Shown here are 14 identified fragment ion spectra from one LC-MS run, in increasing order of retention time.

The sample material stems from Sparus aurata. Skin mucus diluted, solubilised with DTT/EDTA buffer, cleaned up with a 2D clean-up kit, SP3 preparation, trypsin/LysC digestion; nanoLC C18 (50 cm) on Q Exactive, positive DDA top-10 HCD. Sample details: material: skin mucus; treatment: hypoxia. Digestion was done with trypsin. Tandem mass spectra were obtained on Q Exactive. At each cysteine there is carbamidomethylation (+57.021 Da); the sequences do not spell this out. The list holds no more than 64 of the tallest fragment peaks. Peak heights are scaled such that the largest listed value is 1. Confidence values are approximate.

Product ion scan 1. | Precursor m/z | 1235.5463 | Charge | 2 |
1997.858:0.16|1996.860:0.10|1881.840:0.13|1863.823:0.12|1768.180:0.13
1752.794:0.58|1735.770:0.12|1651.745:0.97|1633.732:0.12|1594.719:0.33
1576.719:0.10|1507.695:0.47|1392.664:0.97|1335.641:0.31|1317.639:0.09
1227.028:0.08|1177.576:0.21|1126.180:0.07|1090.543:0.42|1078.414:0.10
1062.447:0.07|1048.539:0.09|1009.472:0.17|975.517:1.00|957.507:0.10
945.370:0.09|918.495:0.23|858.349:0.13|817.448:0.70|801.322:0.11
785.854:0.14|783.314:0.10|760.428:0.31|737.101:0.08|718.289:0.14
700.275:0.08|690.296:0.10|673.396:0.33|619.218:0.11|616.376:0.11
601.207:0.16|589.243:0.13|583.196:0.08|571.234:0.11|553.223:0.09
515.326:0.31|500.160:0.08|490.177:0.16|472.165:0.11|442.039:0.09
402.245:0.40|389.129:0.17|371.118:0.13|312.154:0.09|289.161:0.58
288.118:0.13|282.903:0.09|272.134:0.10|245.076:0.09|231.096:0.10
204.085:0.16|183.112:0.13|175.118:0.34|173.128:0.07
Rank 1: VTEGSDGTGSDGTGSDETGSGTLLNR
Assignment confidence: 90%
Elemental formula: C95H156N30O47
Share of listed intensity explained: 36%
Explained peaks: 175.118: y1 +R, 289.161: y2 +N, 402.245: y3 +L, 515.326: y4 +L, 616.376: y5 +T, 673.396: y6 +G, 760.428: y7 +S, 817.448: y8 +G, 918.495: y9 +T, 1881.840: y20, 1996.860: y21 +D, 589.243: b6, 272.134: y2-NH3, 1863.823: y20-H2O, 1062.447: y23-NH3^2, 183.112: b2-H2O, 312.154: b3-H2O, 571.234: b6-H2O, 173.128: a2, 1227.028: prec-NH3^2, 288.118: internal TEG, 389.129: internal EGSD, 1997.858: y21 M+1

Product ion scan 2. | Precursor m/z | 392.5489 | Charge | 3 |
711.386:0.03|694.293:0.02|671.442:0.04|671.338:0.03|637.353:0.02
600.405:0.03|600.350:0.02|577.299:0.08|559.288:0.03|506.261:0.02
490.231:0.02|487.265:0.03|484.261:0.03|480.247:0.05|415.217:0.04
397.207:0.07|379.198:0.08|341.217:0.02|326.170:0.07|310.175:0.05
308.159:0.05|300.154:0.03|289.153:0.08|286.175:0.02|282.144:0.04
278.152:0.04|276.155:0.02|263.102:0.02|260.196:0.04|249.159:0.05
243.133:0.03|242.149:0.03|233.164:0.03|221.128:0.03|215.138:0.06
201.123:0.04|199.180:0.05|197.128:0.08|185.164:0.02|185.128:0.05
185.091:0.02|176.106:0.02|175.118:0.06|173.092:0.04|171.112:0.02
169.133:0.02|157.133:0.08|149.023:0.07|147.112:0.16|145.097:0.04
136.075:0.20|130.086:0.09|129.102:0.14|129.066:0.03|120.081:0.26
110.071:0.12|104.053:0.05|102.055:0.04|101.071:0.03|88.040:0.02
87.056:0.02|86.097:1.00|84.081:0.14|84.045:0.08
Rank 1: EITALAPTTMK
Assignment confidence: 99%
Elemental formula: C51H90N12O17S
Share of listed intensity explained: 60%
Protein: Actin gamma 1 (actb1, A0A671U9Z1)
Taxon: Sparus aurata
Explained peaks: 147.112: y1 +K, 278.152: y2 +M, 379.198: y3 +T, 480.247: y4 +T, 577.299: y5 +P, 289.153: y5^2, 243.133: b2 +EI, 415.217: b4 +TA, 129.102: y1-H2O, 130.086: y1-NH3, 559.288: y5-H2O, 326.170: b3-H2O, 397.207: b4-H2O, 102.055: a1, 215.138: a2, 145.097: internal TA-CO, 157.133: internal AL-CO, 173.092: internal TA, 185.128: internal AL, 282.144: internal PTT-H2O, 286.175: internal ITA, 300.154: internal PTT, 84.045: imm E-H2O, 84.081: imm K-NH3, 86.097: imm L/I, 104.053: imm M

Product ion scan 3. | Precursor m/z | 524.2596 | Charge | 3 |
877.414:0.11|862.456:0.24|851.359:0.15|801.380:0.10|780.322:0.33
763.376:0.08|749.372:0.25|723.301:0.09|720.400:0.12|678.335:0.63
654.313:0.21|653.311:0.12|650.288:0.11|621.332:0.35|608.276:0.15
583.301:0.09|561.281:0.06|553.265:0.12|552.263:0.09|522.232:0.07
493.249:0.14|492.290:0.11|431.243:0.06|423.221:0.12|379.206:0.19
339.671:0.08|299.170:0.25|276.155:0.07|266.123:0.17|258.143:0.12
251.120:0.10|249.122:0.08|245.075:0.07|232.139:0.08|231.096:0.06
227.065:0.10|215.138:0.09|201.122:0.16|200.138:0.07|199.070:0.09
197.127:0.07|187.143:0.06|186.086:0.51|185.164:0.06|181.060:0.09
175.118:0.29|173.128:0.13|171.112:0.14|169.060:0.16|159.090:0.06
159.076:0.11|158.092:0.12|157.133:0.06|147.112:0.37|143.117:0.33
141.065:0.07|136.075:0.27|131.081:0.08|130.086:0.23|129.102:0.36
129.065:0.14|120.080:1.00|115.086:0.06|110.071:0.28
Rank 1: HQIIEVAGDDNFGR
Assignment confidence: 99%
Elemental formula: C67H103N21O23
Share of listed intensity explained: 33%
Protein: Rho GTPase activating protein 1 (ARHGAP1, A0A671YF48)
Taxon: Sparus aurata
Explained peaks: 175.118: y1 +R, 232.139: y2 +G, 493.249: y4 +NF, 608.276: y5 +D, 723.301: y6 +D, 780.322: y7 +G, 851.359: y8 +A, 266.123: b2 +HQ, 379.206: b3 +I, 492.290: b4 +I, 621.332: b5 +E, 720.400: b6 +V, 158.092: y1-NH3, 110.071: imm H, 120.080: imm F

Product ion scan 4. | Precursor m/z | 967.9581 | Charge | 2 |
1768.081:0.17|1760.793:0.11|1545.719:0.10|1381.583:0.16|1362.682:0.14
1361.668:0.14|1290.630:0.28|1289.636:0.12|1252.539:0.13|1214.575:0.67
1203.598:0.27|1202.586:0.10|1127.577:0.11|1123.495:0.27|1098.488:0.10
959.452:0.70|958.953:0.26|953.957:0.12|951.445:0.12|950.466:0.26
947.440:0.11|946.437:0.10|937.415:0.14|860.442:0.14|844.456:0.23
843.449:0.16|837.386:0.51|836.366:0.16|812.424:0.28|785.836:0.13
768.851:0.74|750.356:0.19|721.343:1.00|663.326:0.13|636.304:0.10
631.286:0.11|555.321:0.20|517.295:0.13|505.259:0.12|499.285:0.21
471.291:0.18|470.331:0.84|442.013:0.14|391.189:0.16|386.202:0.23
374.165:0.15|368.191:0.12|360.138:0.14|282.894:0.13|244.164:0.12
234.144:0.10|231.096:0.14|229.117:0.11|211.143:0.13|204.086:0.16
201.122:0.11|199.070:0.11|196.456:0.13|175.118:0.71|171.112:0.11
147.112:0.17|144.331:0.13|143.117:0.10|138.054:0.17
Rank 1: GLIDRQEWTDSGSVSER
Assignment confidence: 90%
Elemental formula: C80H127N25O31
Share of listed intensity explained: 44%
Protein: Aminopeptidase (ERAP1, A0A671WWW6)
Taxon: Sparus aurata
Explained peaks: 175.118: y1 +R, 391.189: y3 +SE, 721.343: y7, 836.366: y8 +D, 937.415: y9 +T, 1123.495: y10 +W, 1252.539: y11 +E, 768.851: y13^2 +RQ, 171.112: b2 +GL, 555.321: b5 +IDR, 812.424: b7 +QE, 1214.575: b10 +WTD, 1760.793: b16, 374.165: y3-NH3, 143.117: a2, 958.953: prec-H2O^2, 959.452: prec-NH3^2, 201.122: internal ID-CO, 229.117: internal ID

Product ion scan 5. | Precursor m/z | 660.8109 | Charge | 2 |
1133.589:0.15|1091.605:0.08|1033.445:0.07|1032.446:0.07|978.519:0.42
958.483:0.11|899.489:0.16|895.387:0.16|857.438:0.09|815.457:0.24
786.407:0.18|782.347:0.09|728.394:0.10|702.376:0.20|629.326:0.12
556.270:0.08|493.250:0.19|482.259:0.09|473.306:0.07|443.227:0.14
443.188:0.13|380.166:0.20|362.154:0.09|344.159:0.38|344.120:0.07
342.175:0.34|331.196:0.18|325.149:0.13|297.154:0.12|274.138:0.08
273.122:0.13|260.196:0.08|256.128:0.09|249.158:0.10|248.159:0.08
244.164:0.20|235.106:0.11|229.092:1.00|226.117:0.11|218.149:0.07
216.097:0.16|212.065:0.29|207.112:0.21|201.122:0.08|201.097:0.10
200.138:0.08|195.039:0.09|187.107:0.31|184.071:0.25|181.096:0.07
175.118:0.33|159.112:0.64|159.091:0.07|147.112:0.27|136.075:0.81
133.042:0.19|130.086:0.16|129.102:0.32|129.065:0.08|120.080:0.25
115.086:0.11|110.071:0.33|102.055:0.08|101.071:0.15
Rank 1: TNM[Oxidation]TEVFSFTK
Assignment confidence: 90%
Elemental formula: C58H89N13O20S
Share of listed intensity explained: 15%
Protein: Bryoporin-like (LOC115571286, A0A671XID9)
Taxon: Sparus aurata
Explained peaks: 147.112: y1 +K, 248.159: y2 +T, 482.259: y4 +SF, 629.326: y5 +F, 728.394: y6 +V, 857.438: y7 +E, 958.483: y8 +T, 216.097: b2 +TN, 129.102: y1-H2O, 130.086: y1-NH3, 102.055: imm E, 120.080: imm F
Likely also present: NNIYINDNVLK, 2+, precursor 660.35. Ions: 229.092: b2, 260.196: y2, 342.175: b3, 473.306: y4, 702.376: y6, 815.457: y7, 978.519: y8, 1091.605: y9

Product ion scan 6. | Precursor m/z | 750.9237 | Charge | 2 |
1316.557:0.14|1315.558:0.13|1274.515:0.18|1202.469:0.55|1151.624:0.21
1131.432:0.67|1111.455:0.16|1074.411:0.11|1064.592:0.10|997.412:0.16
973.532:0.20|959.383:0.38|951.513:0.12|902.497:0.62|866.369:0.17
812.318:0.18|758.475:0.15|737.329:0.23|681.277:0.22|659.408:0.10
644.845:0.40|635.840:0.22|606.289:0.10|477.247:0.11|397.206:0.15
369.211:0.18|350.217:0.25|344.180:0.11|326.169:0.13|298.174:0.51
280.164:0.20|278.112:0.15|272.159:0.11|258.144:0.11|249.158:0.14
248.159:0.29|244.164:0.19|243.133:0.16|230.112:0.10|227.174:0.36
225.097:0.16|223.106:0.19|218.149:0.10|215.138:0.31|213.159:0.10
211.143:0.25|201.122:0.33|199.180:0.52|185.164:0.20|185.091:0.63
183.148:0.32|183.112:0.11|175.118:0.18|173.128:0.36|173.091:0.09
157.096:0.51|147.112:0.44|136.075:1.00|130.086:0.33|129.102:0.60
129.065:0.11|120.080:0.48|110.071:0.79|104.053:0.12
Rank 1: IVHSLFLNTLDTK
Assignment confidence: 99%
Elemental formula: C69H113N17O20
Share of listed intensity explained: 27%
Protein: Acyl-CoA thioesterase 9, tandem duplicate 1 (ACOT9, A0A671XFC5)
Taxon: Sparus aurata
Explained peaks: 147.112: y1 +K, 248.159: y2 +T, 951.513: y8, 1064.592: y9 +L, 1151.624: y10 +S, 644.845: y11^2 +H, 213.159: b2 +IV, 350.217: b3 +H, 129.102: y1-H2O, 130.086: y1-NH3, 635.840: y11-H2O^2, 185.164: a2, 110.071: imm H, 120.080: imm F

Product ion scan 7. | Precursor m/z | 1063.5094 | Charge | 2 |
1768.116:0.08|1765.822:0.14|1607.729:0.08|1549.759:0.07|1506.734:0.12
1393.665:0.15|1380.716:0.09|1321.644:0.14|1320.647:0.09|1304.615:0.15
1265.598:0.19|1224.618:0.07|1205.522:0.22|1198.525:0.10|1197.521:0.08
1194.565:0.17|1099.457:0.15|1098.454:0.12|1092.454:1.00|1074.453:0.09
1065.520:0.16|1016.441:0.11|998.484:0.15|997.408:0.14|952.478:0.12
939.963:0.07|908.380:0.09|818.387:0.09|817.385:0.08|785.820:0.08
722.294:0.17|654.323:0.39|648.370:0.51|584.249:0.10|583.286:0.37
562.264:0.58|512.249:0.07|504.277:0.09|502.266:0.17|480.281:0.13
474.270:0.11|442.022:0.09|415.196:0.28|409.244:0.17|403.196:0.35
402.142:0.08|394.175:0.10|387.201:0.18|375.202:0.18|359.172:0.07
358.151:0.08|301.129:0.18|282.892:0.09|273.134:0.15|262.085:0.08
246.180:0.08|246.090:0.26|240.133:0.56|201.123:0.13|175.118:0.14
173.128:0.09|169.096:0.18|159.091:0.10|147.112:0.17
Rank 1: SITCSALQAEANTDFAEAVK
Assignment confidence: 90%
Elemental formula: C89H144N24O34S
Share of listed intensity explained: 12%
Protein: DNA-dependent protein kinase catalytic subunit (PRKDC, A0A671UDM0)
Taxon: Sparus aurata
Explained peaks: 147.112: y1 +K, 246.180: y2 +V, 1065.520: y10, 1194.565: y11 +E, 1265.598: y12 +A, 1393.665: y13 +Q, 1506.734: y14 +L, 201.123: b2 +SI, 173.128: a2
Likely also present: NWGCSNTVIPSWCPASCK, 2+, precursor 1062.46. Ions: 301.129: b2, 358.151: b3, 394.175: y3, 562.264: y5, 722.294: y6, 1092.454: y9, 1304.615: y11

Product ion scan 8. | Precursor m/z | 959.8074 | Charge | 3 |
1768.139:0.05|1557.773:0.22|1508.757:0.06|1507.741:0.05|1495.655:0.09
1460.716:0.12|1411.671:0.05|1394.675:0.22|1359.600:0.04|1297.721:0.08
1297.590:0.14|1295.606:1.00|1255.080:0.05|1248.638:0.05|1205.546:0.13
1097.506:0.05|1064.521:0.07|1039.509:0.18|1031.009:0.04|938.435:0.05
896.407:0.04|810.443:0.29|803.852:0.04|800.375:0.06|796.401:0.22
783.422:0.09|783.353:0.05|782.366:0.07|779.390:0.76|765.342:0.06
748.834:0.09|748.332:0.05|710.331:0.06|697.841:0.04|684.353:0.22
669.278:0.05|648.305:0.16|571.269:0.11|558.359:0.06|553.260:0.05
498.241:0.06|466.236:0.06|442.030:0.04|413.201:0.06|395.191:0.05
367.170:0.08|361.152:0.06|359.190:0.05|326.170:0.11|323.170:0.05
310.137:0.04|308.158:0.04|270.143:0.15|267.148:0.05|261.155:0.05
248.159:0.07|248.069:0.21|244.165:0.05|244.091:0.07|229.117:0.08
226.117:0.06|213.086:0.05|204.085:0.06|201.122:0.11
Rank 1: VENGEGTIPVESSAIVPTWDGIQHGER
Assignment confidence: 90%
Elemental formula: C124H193N35O44
Share of listed intensity explained: 40%
Protein: Adenosine deaminase RNA specific (adar, A0A671WCS5)
Taxon: Sparus aurata
Explained peaks: 498.241: y4, 796.401: y7 +GIQ, 1097.506: y9 +WD, 1295.606: y11 +PT, 648.305: y11^2, 1394.675: y12 +V, 697.841: y12^2, 1039.509: y19^2, 229.117: b2 +VE, 800.375: b8, 1031.009: y19-NH3^2, 669.278: b7-H2O, 782.366: b8-H2O, 783.353: b8-NH3, 201.122: a2, 244.091: internal EN, 308.158: internal PVE-H2O, 326.170: internal PVE, 359.190: internal SSAI, 413.201: internal PVES, 571.269: internal PVESSA
Likely also present: SCLPPDALTDVEMTQIK, 2+, precursor 959.48. Ions: 248.069: b2, 361.152: b3, 1064.521: y9, 1248.638: y11, 1460.716: y13, 1557.773: y14

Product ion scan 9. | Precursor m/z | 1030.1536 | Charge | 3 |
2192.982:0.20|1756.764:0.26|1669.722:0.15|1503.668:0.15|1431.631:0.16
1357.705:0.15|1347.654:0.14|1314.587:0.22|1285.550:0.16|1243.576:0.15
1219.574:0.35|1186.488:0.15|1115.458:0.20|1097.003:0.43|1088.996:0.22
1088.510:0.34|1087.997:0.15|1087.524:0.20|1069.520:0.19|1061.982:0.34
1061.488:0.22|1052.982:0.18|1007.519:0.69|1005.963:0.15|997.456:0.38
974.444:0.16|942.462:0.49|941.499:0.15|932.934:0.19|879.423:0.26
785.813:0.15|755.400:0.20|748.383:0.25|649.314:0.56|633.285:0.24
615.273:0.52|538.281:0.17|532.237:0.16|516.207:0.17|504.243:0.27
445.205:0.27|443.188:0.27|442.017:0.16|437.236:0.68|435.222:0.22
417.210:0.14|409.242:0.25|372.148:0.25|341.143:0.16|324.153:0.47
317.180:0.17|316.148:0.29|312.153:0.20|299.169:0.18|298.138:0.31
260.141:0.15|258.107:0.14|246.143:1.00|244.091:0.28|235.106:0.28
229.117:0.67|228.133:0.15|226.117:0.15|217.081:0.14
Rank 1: VESFSTPPELPDVMKPQDSGSTANEQAVQ
Assignment confidence: 90%
Elemental formula: C131H206N34O50S
Share of listed intensity explained: 42%
Protein: Elongin-B (elob, A0A671YFT1)
Taxon: Sparus aurata
Explained peaks: 246.143: y2 +VQ, 317.180: y3 +A, 1431.631: y14, 1219.574: y23^2, 229.117: b2 +VE, 316.148: b3 +S, 974.444: b9, 1087.524: b10 +L, 228.133: y2-H2O, 299.169: y3-H2O, 298.138: b3-H2O, 445.205: b4-H2O, 532.237: b5-H2O, 633.285: b6-H2O, 1069.520: b10-H2O, 312.153: internal PDV, 324.153: internal PPE, 341.143: internal PQD, 372.148: internal NEQ, 437.236: internal PPEL, 443.188: internal ANEQ, 649.314: internal PPELPD

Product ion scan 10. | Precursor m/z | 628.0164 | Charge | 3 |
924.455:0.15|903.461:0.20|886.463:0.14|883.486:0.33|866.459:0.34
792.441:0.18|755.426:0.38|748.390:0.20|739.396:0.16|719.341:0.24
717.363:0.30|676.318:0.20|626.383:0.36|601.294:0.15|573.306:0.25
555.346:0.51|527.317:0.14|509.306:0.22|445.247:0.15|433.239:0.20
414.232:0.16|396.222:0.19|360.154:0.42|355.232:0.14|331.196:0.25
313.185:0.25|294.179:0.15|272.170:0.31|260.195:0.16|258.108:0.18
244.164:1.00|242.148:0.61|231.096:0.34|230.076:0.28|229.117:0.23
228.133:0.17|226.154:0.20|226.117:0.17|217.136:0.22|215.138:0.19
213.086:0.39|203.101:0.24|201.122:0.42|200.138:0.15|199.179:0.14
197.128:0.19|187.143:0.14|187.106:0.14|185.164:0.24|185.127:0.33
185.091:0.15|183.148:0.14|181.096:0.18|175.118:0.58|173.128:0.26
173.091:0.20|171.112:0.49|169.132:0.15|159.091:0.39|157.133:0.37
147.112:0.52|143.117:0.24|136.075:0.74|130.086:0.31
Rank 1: IGAIATPDFIQEAPTLPK
Assignment confidence: 99%
Elemental formula: C87H140N20O26
Share of listed intensity explained: 41%
Protein: Propionate--CoA ligase (ACSS2, A0A671Z0X7)
Taxon: Sparus aurata
Explained peaks: 147.112: y1 +K, 244.164: y2 +P, 555.346: y5 +PTL, 626.383: y6 +A, 755.426: y7 +E, 883.486: y8 +Q, 171.112: b2 +IG, 242.148: b3 +A, 355.232: b4 +I, 527.317: b6 +AT, 739.396: b8 +PD, 886.463: b9 +F, 130.086: y1-NH3, 226.154: y2-H2O, 866.459: y8-NH3, 433.239: y8-H2O^2, 509.306: b6-H2O, 143.117: a2, 313.185: internal GAIA, 360.154: internal PDF, 601.294: internal PDFIQ

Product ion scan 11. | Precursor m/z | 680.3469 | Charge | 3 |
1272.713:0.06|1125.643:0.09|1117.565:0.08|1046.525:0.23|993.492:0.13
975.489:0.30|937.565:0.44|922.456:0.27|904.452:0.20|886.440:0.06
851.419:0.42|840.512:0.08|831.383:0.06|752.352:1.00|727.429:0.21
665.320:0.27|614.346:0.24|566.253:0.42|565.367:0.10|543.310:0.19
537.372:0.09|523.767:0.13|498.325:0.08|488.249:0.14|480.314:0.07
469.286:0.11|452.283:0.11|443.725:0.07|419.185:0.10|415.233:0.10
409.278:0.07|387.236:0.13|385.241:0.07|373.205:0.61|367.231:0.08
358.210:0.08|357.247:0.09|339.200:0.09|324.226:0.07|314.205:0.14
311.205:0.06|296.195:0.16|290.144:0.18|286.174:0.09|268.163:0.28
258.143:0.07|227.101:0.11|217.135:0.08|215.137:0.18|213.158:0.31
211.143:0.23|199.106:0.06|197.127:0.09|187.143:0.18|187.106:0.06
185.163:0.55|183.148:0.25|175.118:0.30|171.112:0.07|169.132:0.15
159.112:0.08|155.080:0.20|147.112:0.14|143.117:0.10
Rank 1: LPFLTMGSGAAAAVSVFEDR
Assignment confidence: 99%
Elemental formula: C91H143N23O28S
Share of listed intensity explained: 53%
Protein: Proteasome subunit beta (PSMB10, A0A671VLI8)
Taxon: Sparus aurata
Explained peaks: 175.118: y1 +R, 290.144: y2 +D, 419.185: y3 +E, 566.253: y4 +F, 665.320: y5 +V, 752.352: y6 +S, 851.419: y7 +V, 922.456: y8 +A, 993.492: y9 +A, 211.143: b2 +LP, 358.210: b3 +F, 904.452: b9, 975.489: b10 +A, 1046.525: b11 +A, 1117.565: b12 +A, 488.249: y9-H2O^2, 523.767: y10-H2O^2, 886.440: b9-H2O, 183.148: a2, 143.117: internal AV-CO, 159.112: internal VS-CO, 171.112: internal AV, 187.106: internal VS, 187.143: internal LT-CO, 197.127: internal LT-H2O, 215.137: internal LT, 258.143: internal AVS, 268.163: internal VSV-H2O, 286.174: internal VSV
Likely also present: VITIAPGLFSTPLLAGLPEK, 3+, precursor 679.74. Ions: 147.112: y1, 213.158: b2, 314.205: b3, 373.205: y3, 498.325: b5, 543.310: y5, 614.346: y6, 727.429: y7, 840.512: y8, 937.565: y9, 1125.643: y11, 1272.713: y12

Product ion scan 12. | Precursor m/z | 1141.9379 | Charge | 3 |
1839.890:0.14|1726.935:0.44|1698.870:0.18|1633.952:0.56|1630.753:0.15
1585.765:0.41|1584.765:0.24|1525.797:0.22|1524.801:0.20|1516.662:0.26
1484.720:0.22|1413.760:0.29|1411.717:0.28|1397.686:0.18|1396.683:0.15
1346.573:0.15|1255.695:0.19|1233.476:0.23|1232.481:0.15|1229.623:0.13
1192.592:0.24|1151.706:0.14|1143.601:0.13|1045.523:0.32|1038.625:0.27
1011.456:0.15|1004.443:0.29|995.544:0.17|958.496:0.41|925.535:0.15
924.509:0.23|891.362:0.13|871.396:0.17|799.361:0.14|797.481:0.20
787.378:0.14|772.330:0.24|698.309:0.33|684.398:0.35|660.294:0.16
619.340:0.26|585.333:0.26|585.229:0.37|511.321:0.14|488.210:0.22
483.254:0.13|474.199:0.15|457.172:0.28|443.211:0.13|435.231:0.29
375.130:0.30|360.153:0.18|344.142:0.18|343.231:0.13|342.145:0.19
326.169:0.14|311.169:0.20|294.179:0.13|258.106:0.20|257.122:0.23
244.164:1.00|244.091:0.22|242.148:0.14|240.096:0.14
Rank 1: ACPFDQTAISTDIEQLPVNTALLQLVGGQVPK
Assignment confidence: 90%
Elemental formula: C151H247N39O49S
Share of listed intensity explained: 30%
Protein: RING-type E3 ubiquitin transferase (RC3H1, A0A671XQ85)
Taxon: Sparus aurata
Explained peaks: 244.164: y2 +PK, 343.231: y3 +V, 585.333: y6 +GGQ, 684.398: y7 +V, 797.481: y8 +L, 925.535: y9 +Q, 1038.625: y10 +L, 1151.706: y11 +L, 1633.952: y16, 891.362: b8, 1004.443: b9 +I, 311.169: internal PVN, 360.153: internal PFD, 483.254: internal PVNTA, 488.210: internal PFDQ, 660.294: internal PFDQTA

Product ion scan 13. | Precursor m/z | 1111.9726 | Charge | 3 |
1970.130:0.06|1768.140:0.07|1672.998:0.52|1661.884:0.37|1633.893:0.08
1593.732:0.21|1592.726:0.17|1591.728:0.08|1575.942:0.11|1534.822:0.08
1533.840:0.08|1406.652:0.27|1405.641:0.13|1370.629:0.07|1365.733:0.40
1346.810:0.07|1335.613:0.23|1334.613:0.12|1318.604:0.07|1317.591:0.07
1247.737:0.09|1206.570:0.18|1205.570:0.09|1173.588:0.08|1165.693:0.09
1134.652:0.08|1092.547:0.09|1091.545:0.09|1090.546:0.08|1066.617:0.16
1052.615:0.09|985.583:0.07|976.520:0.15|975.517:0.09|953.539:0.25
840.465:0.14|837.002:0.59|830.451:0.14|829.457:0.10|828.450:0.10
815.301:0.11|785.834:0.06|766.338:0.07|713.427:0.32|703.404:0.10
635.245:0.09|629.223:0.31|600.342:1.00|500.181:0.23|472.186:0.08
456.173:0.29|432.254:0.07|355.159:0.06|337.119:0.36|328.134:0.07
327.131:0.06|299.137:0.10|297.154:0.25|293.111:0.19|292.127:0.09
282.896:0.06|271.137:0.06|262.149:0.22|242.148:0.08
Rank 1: DLGALRDIVINANPAQPPLSLLVLHSLLSQR
Assignment confidence: 90%
Elemental formula: C149H253N43O43
Share of listed intensity explained: 34%
Protein: Aminoacyl tRNA synthetase complex interacting multifunctional protein 2 (AIMP2, A0A671XE01)
Taxon: Sparus aurata
Explained peaks: 703.404: y6, 840.465: y7 +H, 1052.615: y9 +VL, 1165.693: y10 +L, 1575.942: y14, 1672.998: y15 +P, 837.002: y15^2, 1134.652: y21^2, 953.539: b9, 1066.617: b10 +I, 1365.733: b13 +NAN, 1533.840: b15 +PA, 1661.884: b16 +Q, 976.520: b19-NH3^2, 1633.893: a16, 242.148: internal LGA, 297.154: internal PAQ

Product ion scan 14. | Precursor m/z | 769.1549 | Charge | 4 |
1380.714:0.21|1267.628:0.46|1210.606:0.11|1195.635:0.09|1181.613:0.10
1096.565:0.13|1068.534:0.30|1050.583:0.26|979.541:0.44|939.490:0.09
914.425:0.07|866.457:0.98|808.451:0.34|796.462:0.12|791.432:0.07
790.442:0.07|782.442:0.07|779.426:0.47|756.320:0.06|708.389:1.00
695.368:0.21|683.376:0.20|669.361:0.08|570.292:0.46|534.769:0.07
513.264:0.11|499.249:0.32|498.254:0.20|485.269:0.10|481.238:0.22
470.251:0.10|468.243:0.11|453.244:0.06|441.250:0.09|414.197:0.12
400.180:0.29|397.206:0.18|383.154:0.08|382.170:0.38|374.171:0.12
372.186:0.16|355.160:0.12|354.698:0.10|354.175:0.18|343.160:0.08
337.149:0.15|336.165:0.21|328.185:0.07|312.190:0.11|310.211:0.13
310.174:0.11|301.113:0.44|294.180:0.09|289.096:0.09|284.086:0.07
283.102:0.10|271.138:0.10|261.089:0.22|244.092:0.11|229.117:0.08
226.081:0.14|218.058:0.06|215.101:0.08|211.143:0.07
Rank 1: ENGVVPVIMEILGQDVLGCALSAPLTSYK
Assignment confidence: 99%
Elemental formula: C136H225N33O43S2
Share of listed intensity explained: 84%
Protein: Leucine--tRNA ligase, cytoplasmic (LARS1, A0A671UWT6)
Taxon: Sparus aurata
Explained peaks: 310.174: y2 +YK, 397.206: y3 +S, 498.254: y4 +T, 708.389: y6 +PL, 354.698: y6^2, 779.426: y7 +A, 866.457: y8 +S, 979.541: y9 +L, 1050.583: y10 +A, 1210.606: y11 +C, 1267.628: y12 +G, 1380.714: y13 +L, 244.092: b2 +EN, 301.113: b3 +G, 400.180: b4 +V, 499.249: b5 +V, 695.368: b7 +PV, 808.451: b8 +I, 939.490: b9 +M, 1068.534: b10 +E, 1181.613: b11 +I, 226.081: b2-H2O, 283.102: b3-H2O, 284.086: b3-NH3, 382.170: b4-H2O, 383.154: b4-NH3, 481.238: b5-H2O, 790.442: b8-H2O, 791.432: b8-NH3, 372.186: a4, 211.143: internal PL, 215.101: internal DV, 218.058: internal GC, 261.089: internal ME, 271.138: internal NGV, 289.096: internal GCA, 294.180: internal PLT-H2O, 310.211: internal PVI, 312.190: internal PLT, 328.185: internal DVL, 343.160: internal QDV, 374.171: internal IME, 414.197: internal LGQD, 441.250: internal PVIM, 570.292: internal PVIME, 683.376: internal PVIMEI